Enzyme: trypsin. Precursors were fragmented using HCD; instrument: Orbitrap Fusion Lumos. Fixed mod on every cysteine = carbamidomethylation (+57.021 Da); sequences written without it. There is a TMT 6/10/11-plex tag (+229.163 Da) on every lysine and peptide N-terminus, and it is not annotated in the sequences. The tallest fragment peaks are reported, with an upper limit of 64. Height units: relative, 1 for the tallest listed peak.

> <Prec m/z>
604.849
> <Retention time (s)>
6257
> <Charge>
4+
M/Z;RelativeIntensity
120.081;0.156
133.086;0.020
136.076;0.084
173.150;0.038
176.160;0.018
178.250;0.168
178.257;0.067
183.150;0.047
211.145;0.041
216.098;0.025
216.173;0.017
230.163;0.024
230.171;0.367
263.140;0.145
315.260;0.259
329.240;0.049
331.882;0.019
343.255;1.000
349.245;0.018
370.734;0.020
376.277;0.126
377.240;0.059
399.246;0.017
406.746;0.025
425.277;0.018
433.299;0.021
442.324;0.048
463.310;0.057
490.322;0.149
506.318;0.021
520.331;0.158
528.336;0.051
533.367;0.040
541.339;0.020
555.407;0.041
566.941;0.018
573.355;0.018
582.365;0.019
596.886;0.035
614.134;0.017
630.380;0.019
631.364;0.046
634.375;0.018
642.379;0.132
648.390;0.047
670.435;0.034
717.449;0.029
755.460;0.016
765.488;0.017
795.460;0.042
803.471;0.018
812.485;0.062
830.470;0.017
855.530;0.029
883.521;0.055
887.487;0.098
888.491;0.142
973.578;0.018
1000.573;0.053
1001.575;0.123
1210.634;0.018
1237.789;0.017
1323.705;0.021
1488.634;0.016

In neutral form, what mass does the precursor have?
Result 2415.367 Da; calc: (m/z − 1.00728) × 4.

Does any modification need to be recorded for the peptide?
No.

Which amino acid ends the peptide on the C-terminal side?
That is lysine (K).

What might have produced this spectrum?
LGQNLGAPILTNDYNLNK (0.99)

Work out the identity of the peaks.
376.277 y1, 490.322 y2, 717.449 y4, 1210.634 y8, 1323.705 y9, 343.255 b1, 528.336 b3, 642.379 b4, 755.460 b5, 812.485 b6, 883.521 b7, 795.460 b6-NH3, 315.260 a1, 855.530 a7, 183.150 PI-CO internal, 211.145 PI internal, 216.098 TN internal, 425.277 PILT internal, 136.076 Y immonium, 230.171 intact tag

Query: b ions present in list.
b1, b3, b4, b5, b6 and b7.

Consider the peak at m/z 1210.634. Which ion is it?
m/z 1210.634 corresponds to y8, i.e. the last 8 residues (TNDYNLNK), charge 1+.